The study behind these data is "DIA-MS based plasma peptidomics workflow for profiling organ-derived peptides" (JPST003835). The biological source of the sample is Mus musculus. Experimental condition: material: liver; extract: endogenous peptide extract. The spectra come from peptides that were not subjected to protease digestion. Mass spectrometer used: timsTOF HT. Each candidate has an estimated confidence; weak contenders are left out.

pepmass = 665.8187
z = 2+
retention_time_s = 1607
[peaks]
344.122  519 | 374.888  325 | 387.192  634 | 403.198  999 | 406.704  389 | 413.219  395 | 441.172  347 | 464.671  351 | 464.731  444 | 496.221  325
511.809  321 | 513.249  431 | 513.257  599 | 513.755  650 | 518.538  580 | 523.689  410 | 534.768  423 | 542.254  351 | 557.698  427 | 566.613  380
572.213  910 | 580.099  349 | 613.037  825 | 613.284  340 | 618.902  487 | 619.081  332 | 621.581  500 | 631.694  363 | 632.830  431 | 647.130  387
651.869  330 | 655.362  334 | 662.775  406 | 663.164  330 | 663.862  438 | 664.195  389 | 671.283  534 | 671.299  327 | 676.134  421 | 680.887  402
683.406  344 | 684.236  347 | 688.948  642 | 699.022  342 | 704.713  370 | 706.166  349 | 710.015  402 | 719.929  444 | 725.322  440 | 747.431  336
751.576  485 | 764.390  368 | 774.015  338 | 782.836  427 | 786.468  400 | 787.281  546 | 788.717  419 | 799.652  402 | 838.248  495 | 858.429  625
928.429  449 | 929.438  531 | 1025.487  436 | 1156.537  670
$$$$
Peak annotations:
y4	403.198
b4	387.192
b9	928.429
b10 +P	1025.487
b11 +M	1156.537
Best candidate: SVAEVVNNDPMVG (prob. 90%)
Molecular formula: C55H91N15O21S
Calculated mass: 1329.6235 Da
Mass error: -0.5 ppm
Explained intensity: 11%
Backbone bonds with an ion: 4 of 12
Neutral mass: 1329.623 Da
Residues whose order the peaks leave open: S1-E4, V5-D9, V12-G13